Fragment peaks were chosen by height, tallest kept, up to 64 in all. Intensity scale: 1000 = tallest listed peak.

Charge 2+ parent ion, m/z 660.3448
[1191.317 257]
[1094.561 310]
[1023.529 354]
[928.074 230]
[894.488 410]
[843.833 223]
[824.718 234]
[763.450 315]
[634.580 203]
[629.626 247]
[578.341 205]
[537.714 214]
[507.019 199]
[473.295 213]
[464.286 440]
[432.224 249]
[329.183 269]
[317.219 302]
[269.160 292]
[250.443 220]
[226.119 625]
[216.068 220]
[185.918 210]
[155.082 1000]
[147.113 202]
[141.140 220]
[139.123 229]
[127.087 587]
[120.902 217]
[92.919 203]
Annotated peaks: y1 +K at 147.113; y3 +GL at 317.219; y4 +F at 464.286; y6 +WI at 763.450; y7 +M at 894.488; y8 +E at 1023.529; y9 +A at 1094.561; b2 +GP at 155.082; b3 +A at 226.119; a2 at 127.087
Ranking:
* GPAAEMWIFGLK | 99%
Mods: none
Formula: C63H94N14O15S
Share of listed intensity explained: 50%
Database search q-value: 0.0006
Protein match: Heme-copper oxidase subunit I (coxA1, A0A060HUC8)
Protein positions: 132-143
Measured neutral mass: 1318.675 Da
Cleavage: one end was not made by the enzyme

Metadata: The specimen is from Nitrososphaera viennensis EN76. Peptides were produced with trypsin as the protease. The mass spectrometer was Q Exactive HF. These are deconvoluted peaks, so an ion of higher charge, the precursor included, can appear at its 1+ m/z.